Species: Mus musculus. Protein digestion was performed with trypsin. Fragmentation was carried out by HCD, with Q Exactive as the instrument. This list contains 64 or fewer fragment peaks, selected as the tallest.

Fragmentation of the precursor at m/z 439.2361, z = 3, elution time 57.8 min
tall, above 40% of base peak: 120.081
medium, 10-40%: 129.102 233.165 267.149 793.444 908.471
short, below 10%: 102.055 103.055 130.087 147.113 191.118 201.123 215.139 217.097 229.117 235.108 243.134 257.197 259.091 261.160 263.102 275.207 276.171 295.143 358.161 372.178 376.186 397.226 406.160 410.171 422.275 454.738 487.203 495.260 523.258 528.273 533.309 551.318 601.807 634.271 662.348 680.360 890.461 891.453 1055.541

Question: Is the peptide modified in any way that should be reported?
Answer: Negative.

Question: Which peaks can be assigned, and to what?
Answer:
147.113  y1+ +K
275.207  y2+ +K
422.275  y3+ +F
551.318  y4+ +E
680.360  y5+ +E
793.444  y6+ +I
397.226  y6++
908.471  y7+ +D
454.738  y7++
1055.541  y8+ +F
528.273  y8++
601.807  y9++ +F
261.160  b2+ +IF
523.258  b4+ +FD
129.102  y1-H2O+
130.087  y1-NH3+
257.197  y2-H2O+
533.309  y4-H2O+
662.348  y5-H2O+
890.461  y7-H2O+
891.453  y7-NH3+
233.165  a2+
495.260  a4+
201.123  DI-CO internal
215.139  IE-CO internal
229.117  DI internal
235.108  FD-CO internal
243.134  IE internal
259.091  EE internal
263.102  FD internal
267.149  FF-CO internal
276.171  FK internal
295.143  FF internal
358.161  DIE internal
372.178  IEE internal
376.186  FDI internal
406.160  EEF internal
410.171  FFD internal
487.203  DIEE internal
102.055  imm(E)
120.081  imm(F)

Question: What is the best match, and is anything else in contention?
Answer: IFFDIEEFKK, 0.99

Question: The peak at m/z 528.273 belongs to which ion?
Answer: The peak at m/z 528.273 comes from y8++, that is, the last 8 residues (FDIEEFKK), charge 2+.

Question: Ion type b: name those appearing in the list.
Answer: b2 and b4.

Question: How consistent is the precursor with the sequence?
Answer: By calculation the m/z is 439.2359, which means an error of +0.4 ppm.

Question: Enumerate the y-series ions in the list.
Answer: y1, y2, y3, y4, y5, y6, y7, y8 and y9.